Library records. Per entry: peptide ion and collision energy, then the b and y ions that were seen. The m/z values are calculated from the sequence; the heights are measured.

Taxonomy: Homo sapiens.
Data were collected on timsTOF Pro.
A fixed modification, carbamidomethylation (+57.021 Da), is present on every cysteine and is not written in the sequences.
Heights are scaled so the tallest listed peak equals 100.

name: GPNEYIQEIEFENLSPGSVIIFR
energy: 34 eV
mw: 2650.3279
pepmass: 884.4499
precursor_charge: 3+
mz: [322.187,398.167,444.769,488.285,548.355,647.424,674.314,734.456,791.477,888.530,931.416,975.562,1044.500]
abundance: [83,71,58,17,43,100,42,15,15,71,40,32,49]
label: ["y2","b4","y8^2","y9^2","y4","y5","b6","y6","y7","y8","b8","y9","b9"]

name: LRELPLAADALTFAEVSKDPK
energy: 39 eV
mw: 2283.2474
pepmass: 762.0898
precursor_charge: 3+
mz: [244.166,305.190,359.193,361.732,397.250,399.235,432.769,487.287,490.282,510.772,512.319,525.801,561.295,574.320,582.343,632.867,673.388,722.456,793.493,802.430,806.441,838.449,864.530,873.468,886.975,979.557,1008.038,1020.536,1021.052,1050.594,1121.584,1163.678,1264.726]
abundance: [61,32,23,77,33,47,36,27,69,19,74,68,9,32,52,45,58,100,58,20,45,15,40,76,20,8,32,8,89,50,23,40,23]
label: ["y2","b5^2","y3","b6^2","b7^2","b3","b8^2","y4","b9^2","y9^2","b4","b10^2","y10^2","y5","b11^2","b12^2","y6","b6","b7","y7","b15^2","y16^2","b8","y8","y17^2","b9","y19^2","y9","b19^2","b10","y10","b11","b12"]

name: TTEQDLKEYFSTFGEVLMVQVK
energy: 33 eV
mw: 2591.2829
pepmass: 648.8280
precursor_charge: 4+
mz: [246.181,374.240,473.308,604.349,628.296,688.315,717.433,816.410,816.501,824.380,945.452,1002.565,1009.537,1060.498,1108.516]
abundance: [39,34,42,100,70,20,73,59,36,17,16,55,36,36,64]
label: ["y2","y3","y4","y5","b10^2","b6","y6","b7","y7","b14^2","b8","y9","y17^2","b18^2","b9"]

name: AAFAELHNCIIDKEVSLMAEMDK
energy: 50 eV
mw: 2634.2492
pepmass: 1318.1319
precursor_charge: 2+
mz: [522.223,593.260,740.373,837.384,924.417,1280.622]
abundance: [16,15,84,100,53,73]
label: ["y4","y5","b7","y7","y8","y11"]

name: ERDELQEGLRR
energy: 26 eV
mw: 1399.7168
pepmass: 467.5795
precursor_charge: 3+
mz: [251.166,315.688,322.156,331.220,379.717,386.185,401.178,436.259,450.707,479.217,500.780,501.326,530.221,558.294,613.810,630.368,643.305,758.427,771.363,900.406,1070.511]
abundance: [82,59,72,46,41,72,82,67,20,43,50,42,100,95,8,78,50,45,45,21,12]
label: ["y4^2","y5^2","b5^2","y2","y6^2","b6^2","b3","y7^2","b7^2","b8^2","y8^2","y4","b4","y9^2","b10^2","y5","b5","y6","b6","b7","b9"]

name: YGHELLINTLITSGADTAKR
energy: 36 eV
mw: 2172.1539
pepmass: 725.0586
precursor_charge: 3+
mz: [358.151,359.696,453.736,475.299,487.194,521.272,566.820,590.326,600.278,634.356,661.363,684.880,713.362,718.384,787.449,805.416,826.446,843.991,900.462,906.464,940.489,1019.548,1041.536,1154.620]
abundance: [47,49,51,53,100,53,78,11,69,36,28,75,55,37,63,57,74,34,31,71,11,13,15,47]
label: ["b3","y7^2","y9^2","y4","b4","b9^2","y11^2","y5","b5","b11^2","y6","b12^2","b6","y7","y15^2","y8","b7","y16^2","b17^2","y9","b8","y10","b9","b10"]

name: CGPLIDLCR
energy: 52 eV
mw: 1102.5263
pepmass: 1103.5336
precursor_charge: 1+
mz: [315.112,428.196,448.234,541.280,563.261,656.307,676.345,769.391,886.482,929.422]
abundance: [64,36,100,53,17,35,64,20,36,15]
label: ["b3","b4","y3","b5","y4","b6","y5","b7","y7","b8"]